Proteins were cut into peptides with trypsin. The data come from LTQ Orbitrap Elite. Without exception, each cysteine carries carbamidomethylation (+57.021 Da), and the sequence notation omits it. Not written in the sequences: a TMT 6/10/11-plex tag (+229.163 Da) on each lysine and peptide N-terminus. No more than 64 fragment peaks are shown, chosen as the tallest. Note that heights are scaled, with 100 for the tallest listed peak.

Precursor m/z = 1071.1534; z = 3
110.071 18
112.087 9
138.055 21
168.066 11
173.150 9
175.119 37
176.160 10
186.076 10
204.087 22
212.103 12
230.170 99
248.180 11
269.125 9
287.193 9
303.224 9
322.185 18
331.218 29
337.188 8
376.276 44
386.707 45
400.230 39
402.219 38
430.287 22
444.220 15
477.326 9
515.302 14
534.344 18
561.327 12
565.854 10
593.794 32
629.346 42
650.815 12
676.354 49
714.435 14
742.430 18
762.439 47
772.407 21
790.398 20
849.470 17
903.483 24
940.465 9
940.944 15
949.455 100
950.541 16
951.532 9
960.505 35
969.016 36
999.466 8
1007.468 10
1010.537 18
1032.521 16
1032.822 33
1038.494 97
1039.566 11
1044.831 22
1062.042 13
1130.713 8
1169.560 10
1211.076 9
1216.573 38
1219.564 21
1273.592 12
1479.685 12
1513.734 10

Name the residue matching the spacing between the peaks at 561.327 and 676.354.
The residue mass of aspartate (D) is 115.027, which matches the gap of 115.027.

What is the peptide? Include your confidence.
TVMDGGLES(+79.97)DGPNVTENGLEDESRPQR
Confidence in the match: very high

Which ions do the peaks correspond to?
175.119: y1 +R; 400.230: y3 +PQ; 322.185: y5++ +SR; 772.407: y6 +E; 386.707: y6++; 444.220: y7++ +D; 593.794: y10++ +GLE; 650.815: y11++ +N; 949.455: y17++; 331.218: b1 +T; 430.287: b2 +V; 561.327: b3 +M; 676.354: b4 +D; 790.398: b6 +GG; 903.483: b7 +L; 1032.521: b8 +E; 1169.560: y10-NH3; 940.944: y17-NH3++; 1219.564: y23-H3PO4++; 1216.573: b10-H3PO4; 1273.592: b11-H3PO4; 303.224: a1; 1038.494: p-H3PO4+++; 212.103: internal PN; 269.125: internal GPN; 112.087: imm R-NH3; 230.170: intact tag

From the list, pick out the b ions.
b1, b2, b3, b4, b6, b7 and b8.